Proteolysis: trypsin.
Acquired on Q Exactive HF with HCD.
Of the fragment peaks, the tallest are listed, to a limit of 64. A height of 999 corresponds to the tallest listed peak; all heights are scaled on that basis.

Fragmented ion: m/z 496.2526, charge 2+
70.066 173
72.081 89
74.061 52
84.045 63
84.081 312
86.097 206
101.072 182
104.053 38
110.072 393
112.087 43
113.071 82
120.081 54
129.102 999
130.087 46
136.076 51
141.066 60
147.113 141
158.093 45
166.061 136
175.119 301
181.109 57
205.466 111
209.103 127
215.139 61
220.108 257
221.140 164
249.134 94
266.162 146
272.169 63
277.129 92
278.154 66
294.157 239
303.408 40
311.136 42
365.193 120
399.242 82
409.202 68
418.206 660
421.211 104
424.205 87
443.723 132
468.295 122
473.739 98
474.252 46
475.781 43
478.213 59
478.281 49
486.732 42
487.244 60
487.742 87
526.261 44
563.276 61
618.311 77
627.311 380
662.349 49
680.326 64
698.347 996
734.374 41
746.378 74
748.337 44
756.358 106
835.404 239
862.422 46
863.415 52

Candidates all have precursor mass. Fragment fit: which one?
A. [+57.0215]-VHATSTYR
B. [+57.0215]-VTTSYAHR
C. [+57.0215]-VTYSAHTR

A. Matched b and y ions stand at 9 for A, 5 for B and 5 for C.

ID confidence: 85%
Assigned peaks: y1 175.12 | y4 526.26 | y5 627.31 | y6 698.35 | y7 835.40 | y7++ 418.21 | b2 294.16 | b3 365.19 | b7++ 409.20 | y1-NH3 158.09 | a1 129.10 | a2 266.16 | p-H2O++ 487.24 | p-NH3++ 487.74 | int HA-CO 181.11 | int HA 209.10 | Imm-V 72.08 | Imm-T 74.06 | Imm-H 110.07 | Imm-R-NH3 112.09 | Imm-Y 136.08